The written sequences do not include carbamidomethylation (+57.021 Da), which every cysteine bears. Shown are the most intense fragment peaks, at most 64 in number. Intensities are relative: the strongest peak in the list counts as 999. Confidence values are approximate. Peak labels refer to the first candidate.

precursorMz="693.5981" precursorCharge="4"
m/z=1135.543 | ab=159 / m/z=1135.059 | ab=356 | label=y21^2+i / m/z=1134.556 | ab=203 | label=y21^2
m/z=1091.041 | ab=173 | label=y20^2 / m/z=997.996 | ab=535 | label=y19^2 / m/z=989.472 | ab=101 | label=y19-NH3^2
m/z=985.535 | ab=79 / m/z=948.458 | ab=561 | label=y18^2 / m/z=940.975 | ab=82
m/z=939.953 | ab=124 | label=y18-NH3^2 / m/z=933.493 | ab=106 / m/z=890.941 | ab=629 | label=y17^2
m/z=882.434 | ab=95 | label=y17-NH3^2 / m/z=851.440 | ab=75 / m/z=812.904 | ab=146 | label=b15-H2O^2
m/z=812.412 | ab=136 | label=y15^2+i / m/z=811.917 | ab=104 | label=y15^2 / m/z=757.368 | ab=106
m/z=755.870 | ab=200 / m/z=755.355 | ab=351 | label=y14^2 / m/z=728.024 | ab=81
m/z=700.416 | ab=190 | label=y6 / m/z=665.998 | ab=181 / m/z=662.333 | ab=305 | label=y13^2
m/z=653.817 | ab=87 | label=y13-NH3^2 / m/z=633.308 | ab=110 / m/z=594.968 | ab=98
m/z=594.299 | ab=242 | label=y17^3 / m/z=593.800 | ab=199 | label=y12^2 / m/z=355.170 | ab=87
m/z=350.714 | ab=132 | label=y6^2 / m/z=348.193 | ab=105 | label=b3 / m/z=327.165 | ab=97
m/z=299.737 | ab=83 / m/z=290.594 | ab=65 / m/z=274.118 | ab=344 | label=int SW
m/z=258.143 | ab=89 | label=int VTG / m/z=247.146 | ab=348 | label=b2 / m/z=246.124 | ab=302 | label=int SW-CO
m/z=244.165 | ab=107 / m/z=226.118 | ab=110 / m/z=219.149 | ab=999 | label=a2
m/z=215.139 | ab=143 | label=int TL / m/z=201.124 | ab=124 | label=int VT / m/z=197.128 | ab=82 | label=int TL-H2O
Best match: FVTGVSWVDGTLWHGAGEGDQGALRR, 0.90
PTMs: none
Elemental formula: C123H183N37O37
Monoisotopic mass: 2770.3576 Da
Error: +2.1 ppm
Backbone bonds with an ion: 12 of 25
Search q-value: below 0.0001
Source protein: Pyrrolo-quinoline quinone repeat domain-containing protein (Rmet_5693, Q1LBC4)
Precursor neutral mass: 2770.363 Da
Stretches of unproven order: F1-V2, G4-V5, G10-T11, G15-D20, Q21-R26

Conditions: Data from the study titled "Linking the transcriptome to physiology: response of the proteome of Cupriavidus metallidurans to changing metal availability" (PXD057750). The sample originates from Cupriavidus metallidurans CH34. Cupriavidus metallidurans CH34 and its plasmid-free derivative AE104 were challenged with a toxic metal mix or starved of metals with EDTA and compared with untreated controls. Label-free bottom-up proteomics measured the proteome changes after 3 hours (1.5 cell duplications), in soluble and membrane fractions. Conditions of this sample: medium: Tris-buffered mineral salt medium with sodium gluconate. Proteolytic enzyme: trypsin. Fragmentation: HCD; instrument: Orbitrap Exploris 480.